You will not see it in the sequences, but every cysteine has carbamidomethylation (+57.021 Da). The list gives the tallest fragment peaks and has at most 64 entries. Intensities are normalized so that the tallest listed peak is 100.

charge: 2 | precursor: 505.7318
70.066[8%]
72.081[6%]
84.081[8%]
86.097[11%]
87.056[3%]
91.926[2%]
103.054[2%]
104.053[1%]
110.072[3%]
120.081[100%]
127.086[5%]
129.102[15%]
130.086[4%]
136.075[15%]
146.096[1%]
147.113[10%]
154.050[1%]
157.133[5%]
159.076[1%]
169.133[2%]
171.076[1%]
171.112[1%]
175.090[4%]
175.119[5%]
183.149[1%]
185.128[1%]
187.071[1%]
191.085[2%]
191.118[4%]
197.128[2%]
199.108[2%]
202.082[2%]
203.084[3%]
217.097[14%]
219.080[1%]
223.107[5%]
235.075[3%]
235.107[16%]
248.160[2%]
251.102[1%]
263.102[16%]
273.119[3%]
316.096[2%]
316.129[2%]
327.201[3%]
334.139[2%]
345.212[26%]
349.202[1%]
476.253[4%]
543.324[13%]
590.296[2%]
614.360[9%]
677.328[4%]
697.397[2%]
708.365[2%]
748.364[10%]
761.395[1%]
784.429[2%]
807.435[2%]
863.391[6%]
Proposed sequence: FDASNMPTK, 99%
Formula: C43H67N11O15S; Error: -4.8 ppm; Explained intensity: 65%; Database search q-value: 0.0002; Source protein: 3-oxoacyl-[acyl-carrier-protein] synthase 2 (Cthe_0932, A3DDY7); Protein positions: 40-48; Taxon: Acetivibrio thermocellus; Order taken from the database: none
Explained peaks:
- y1, 147.11
- y2, 248.16
- y3, 345.21
- y4, 476.25
- y5, 590.30
- y6, 677.33
- y7, 748.36
- y8, 863.39
- b2, 263.10
- b3, 334.14
- y1-H2O, 129.10
- y1-NH3, 130.09
- y3-H2O, 327.20
- b3-H2O, 316.13
- a2, 235.11
- int AS, 159.08
- int PT-CO, 171.11
- int DA, 187.07
- int PT, 199.11
- int SN, 202.08
- int ASN, 273.12
- imm P, 70.07
- imm K-NH3, 84.08
- imm N, 87.06
- imm M, 104.05
- imm F, 120.08

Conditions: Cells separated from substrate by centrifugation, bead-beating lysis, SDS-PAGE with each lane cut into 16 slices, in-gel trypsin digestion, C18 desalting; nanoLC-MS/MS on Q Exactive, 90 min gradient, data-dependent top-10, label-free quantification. Conditions of this sample: organism: SEM1b microbial consortium (Ruminiclostridium thermocellum, Coprothermobacter proteolyticus, Methanothermobacter thermautotrophicus and others); material: cells from culture; medium: spruce cellulose medium; time: 18 h. Protease for the digest: trypsin. The spectra come from Q Exactive, and fragmentation was by HCD.